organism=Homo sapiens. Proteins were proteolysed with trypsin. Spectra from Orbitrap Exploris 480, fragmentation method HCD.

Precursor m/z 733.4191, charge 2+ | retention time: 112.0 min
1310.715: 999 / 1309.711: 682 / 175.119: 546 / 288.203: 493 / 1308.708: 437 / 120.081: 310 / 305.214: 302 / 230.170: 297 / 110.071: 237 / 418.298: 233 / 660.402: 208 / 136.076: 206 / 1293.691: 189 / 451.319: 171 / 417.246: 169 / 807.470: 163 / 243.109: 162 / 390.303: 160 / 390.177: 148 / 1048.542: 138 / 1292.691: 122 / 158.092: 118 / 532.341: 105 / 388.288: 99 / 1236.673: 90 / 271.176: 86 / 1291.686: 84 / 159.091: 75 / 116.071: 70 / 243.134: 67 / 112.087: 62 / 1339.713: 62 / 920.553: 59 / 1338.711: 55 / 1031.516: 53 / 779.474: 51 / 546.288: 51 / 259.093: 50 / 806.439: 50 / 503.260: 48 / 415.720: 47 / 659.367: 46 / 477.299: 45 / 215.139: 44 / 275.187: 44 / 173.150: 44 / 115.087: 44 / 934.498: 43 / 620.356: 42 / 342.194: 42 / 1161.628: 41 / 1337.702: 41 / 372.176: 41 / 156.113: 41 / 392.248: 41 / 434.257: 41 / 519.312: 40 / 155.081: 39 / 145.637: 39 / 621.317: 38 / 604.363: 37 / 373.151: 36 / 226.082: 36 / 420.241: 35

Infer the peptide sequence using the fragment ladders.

Given a precursor m/z of 733.4191 and a charge of 2+, the neutral mass equals 1464.824 Da.

y series | from C-terminus | start H2O + H+ (19.018):
y1 175.119: +156.101 = R
y2 288.203: +113.084 = L/I
y3 417.246: +129.043 = E
y4 546.288: +129.042 = E
y5 659.367: +113.079 = L/I
y6 806.439: +147.072 = F
y7 934.498: +128.059 = Q
y8 1048.542: +114.044 = N
MH+ - last y ion: 417.29 = L/I with the terminal +304.21

b ladder, starting at 1.007 for a proton, read from the N-terminus:
b1 418.298: +417.291 = L/I with the terminal +304.21
b2 532.341: +114.043 = N
b3 660.402: +128.061 = Q
b4 807.470: +147.068 = F
b5 920.553: +113.083 = L/I

(tmtpro)-INQFIEEIR matches; calculated mass 1464.826 Da. Telling L from I takes more than these masses.

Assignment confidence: 99%
Fragment assignments: imm. R-NH3 at 112.09, imm. F at 120.08, y1-NH3+ at 158.09, y1+ at 175.12, y2-NH3+ at 271.18, y2+ at 288.20, cleaved tag at 305.21, internal-IEE at 372.18, internal-NQF at 390.18, a1+ at 390.30, y3+ at 417.25, b1+ at 418.30, internal-NQFI at 503.26, b2+ at 532.34, y4+ at 546.29, y5+ at 659.37, b3+ at 660.40, a4+ at 779.47, y6+ at 806.44, b4+ at 807.47, b5+ at 920.55, y7+ at 934.50, y8-NH3+ at 1031.52, y8+ at 1048.54